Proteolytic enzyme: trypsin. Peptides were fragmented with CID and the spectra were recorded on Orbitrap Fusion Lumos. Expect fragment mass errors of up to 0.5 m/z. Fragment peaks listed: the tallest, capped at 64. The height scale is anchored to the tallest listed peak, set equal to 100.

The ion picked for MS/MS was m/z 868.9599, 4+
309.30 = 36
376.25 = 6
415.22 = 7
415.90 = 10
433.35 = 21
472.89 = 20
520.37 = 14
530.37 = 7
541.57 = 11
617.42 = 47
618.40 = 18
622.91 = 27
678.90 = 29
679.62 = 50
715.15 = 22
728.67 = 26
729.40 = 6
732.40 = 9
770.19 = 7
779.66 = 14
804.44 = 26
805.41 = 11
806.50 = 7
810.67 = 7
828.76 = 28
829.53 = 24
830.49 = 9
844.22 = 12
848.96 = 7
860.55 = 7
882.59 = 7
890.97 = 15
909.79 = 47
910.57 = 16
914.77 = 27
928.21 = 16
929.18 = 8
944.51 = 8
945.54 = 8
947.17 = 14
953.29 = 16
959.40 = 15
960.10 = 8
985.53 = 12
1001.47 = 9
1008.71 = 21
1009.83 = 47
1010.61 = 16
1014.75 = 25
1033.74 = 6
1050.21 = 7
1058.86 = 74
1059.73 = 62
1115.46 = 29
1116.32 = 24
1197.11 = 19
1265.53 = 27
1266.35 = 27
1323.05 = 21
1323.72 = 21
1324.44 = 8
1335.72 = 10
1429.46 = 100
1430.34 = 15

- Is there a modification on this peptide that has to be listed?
  Yes, the peptide is modified: acetylation on the N-terminus, oxidation on M1, a TMT 6/10/11-plex tag on K5 and a TMT 6/10/11-plex tag on K27.

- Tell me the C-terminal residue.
  The residue is lysine (K).

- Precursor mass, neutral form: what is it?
  With 1.00728 as the proton mass, (m/z − 1.00728) × 4 = 3471.810 Da.

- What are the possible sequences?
  (ac)-M(ox)EGAK(tmt)PTLQLVYQAVQALYHDPDPSGK(tmt) [confident]

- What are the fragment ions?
  433.35 [y2]; 520.37 [y3]; 617.42 [y4]; 309.30 [y4^2]; 732.40 [y5]; 829.53 [y6]; 944.51 [y7]; 472.89 [y7^2]; 541.57 [y8^2]; 679.62 [y10^2]; 715.15 [y11^2]; 828.76 [y13^2]; 928.21 [y15^2]; 804.44 [b5]; 678.90 [b10^2]; 728.67 [b11^2]; 909.79 [b14^2]; 959.40 [b15^2]; 1197.11 [b19^2]; 1265.53 [b20^2]; 1323.05 [b21^2]; 914.77 [b22^3]; 985.53 [b7-NH3 or b24^3]; 1009.83 [y16^2 or y23^3]; 1058.86 [b17^2 or y17^2]; 618.40 [y4 isotope]; 805.41 [b5 isotope]; 830.49 [y6 isotope]

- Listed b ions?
  b5, b10, b11, b14, b15, b19, b20, b21 and b22.